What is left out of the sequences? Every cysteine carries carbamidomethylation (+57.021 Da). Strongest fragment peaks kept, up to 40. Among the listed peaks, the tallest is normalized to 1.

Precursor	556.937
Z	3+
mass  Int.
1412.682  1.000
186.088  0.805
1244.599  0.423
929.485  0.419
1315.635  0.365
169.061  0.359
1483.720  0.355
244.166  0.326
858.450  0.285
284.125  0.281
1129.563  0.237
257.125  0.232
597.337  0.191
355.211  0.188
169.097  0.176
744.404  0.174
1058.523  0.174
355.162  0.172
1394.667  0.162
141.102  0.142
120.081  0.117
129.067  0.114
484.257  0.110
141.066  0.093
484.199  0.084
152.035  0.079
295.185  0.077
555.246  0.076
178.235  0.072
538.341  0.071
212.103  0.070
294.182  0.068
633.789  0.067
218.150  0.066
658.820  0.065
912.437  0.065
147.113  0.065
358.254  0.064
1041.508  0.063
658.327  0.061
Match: GQAPADAEANFLEHAK, probability 99%
Modifications: none; Elemental formula: C72H109N21O25; Cleavages seen: 14 of 15; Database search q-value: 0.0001; From protein: protein-tyrosine-phosphatase (LOC113498538, A0A7E5W1I4); Position in protein: 206-221; Protein's organism: Trichoplusia ni; Observed mass: 1667.789 Da; Residues the ladder does not order: G1-Q2
Matched peaks: 120.081 immonium F | 141.102 AP-CO internal | 147.113 y1 | 169.061 b2-NH3 | 169.097 AP internal | 186.088 b2 | 218.150 y2 | 257.125 b3 | 284.125 PAD internal | 355.162 APAD internal | 355.211 y3 | 484.257 y4 | 555.246 PADAEA internal | 597.337 y5 | 744.404 y6 | 858.450 y7 | 929.485 y8 | 1041.508 y9-NH3 | 1058.523 y9 | 1129.563 y10 | 1244.599 y11 | 1315.635 y12 | 1394.667 y13-H2O | 1412.682 y13 | 1483.720 y14

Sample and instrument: Species in the dataset: Spodoptera frugiperda and Trichoplusia ni. Recorded for this sample: strain: High Five; material: cells; extract: tryptic peptides, high pH reversed-phase prefractionated; method: MaxQuant Andromeda peak list, HCD FTMS. The enzyme used for digestion was trypsin. These are deconvoluted peaks, so an ion of higher charge, the precursor included, can appear at its 1+ m/z.